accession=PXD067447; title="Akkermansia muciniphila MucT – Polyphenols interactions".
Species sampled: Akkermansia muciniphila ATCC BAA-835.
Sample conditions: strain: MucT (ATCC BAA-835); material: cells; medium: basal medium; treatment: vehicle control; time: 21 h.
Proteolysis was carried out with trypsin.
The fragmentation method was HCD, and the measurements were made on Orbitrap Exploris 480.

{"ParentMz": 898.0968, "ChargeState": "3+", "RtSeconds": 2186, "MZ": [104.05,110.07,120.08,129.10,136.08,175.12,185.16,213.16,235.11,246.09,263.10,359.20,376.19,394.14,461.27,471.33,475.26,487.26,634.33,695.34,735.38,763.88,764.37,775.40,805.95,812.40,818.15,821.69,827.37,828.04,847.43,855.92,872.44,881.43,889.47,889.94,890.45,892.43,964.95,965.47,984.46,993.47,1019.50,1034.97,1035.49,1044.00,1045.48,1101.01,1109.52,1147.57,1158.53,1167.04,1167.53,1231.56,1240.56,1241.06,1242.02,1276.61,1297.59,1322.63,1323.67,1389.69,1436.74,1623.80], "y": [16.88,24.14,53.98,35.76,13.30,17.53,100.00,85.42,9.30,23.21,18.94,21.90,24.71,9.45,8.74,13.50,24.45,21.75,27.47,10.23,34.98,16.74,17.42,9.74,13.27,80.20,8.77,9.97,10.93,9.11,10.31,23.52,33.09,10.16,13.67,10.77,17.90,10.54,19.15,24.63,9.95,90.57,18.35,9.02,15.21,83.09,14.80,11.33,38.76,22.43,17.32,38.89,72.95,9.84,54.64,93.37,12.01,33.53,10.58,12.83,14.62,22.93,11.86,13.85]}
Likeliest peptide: VLFDMTGMSSPHLEQFHTFGAPSR
Confidence: firm, 99%
Modified residues: none
Calculated monoisotopic mass: 2691.2574 Da
Share of listed intensity explained: 80%
Cleavages seen: 19 of 23
Protein match: NUDIX hydrolase (Amuc_0278, B2UMR4)
Protein positions: 63-86
Organism: Akkermansia muciniphila
Neutral mass: 2691.269 Da
Residues the ladder does not order: V1-L2, M8-S9, G20-A21, P22-S23
Peak assignments: 175.12 = y1 +R; 359.20 = y3 +PS; 487.26 = y5 +GA; 634.33 = y6 +F; 735.38 = y7 +T; 872.44 = y8 +H; 1019.50 = y9 +F; 1147.57 = y10 +Q; 1276.61 = y11 +E; 1389.69 = y12 +L; 695.34 = y12 2+; 763.88 = y13 2+ +H; 1623.80 = y14 +P; 812.40 = y14 2+; 855.92 = y15 2+ +S; 964.95 = y17 2+ +MS; 993.47 = y18 2+ +G; 1044.00 = y19 2+ +T; 1109.52 = y20 2+ +M; 1167.04 = y21 2+ +D; 1240.56 = y22 2+ +F; 827.37 = y22 3+; 213.16 = b2 +VL; 475.26 = b4 +FD; 764.37 = b7 +MTG; 1167.53 = b21 2+; 984.46 = y18-H2O 2+; 1035.49 = y19-NH3 2+; 1101.01 = y20-NH3 2+; 1231.56 = y22-H2O 2+; 1158.53 = b21-H2O 2+; 185.16 = a2; 263.10 = int. FD; 376.19 = int. LFD; 394.14 = int. FDM; 104.05 = immonium M; 110.07 = immonium H; 120.08 = immonium F; 1241.06 = y22 2+ isotope